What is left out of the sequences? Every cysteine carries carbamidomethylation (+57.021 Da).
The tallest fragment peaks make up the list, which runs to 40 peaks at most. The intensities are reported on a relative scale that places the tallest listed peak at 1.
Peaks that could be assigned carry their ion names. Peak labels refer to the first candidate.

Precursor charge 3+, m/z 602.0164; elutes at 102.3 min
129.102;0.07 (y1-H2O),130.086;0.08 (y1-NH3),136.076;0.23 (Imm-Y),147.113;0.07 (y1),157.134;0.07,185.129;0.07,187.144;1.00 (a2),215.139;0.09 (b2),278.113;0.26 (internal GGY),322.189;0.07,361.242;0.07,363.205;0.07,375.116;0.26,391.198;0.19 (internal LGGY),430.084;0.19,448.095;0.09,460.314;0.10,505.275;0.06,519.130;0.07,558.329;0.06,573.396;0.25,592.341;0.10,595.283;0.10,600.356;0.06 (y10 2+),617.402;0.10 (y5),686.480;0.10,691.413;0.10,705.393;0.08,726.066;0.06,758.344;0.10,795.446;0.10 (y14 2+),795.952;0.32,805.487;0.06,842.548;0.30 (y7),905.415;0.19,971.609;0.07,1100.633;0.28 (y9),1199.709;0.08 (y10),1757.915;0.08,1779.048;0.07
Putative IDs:
1) TLGGYLVEEPKPLLFK - 0.90
Modifications: none; Molecular formula: C87H138N18O23; Calculated mass: 1803.0182 Da; Cleavages seen: 6 of 15; Observed mass: 1803.027 Da; Stretches of unproven order: T1-L2, G3-L6, P10-K11, P12-F15

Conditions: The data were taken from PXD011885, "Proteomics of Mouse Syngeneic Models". Sample species: Mus musculus. The sample: strain: CT26; tumor type: colorectal cancer; extract: membrane-enriched fraction. The protease here was trypsin. MS/MS on Q Exactive, fragmentation by HCD.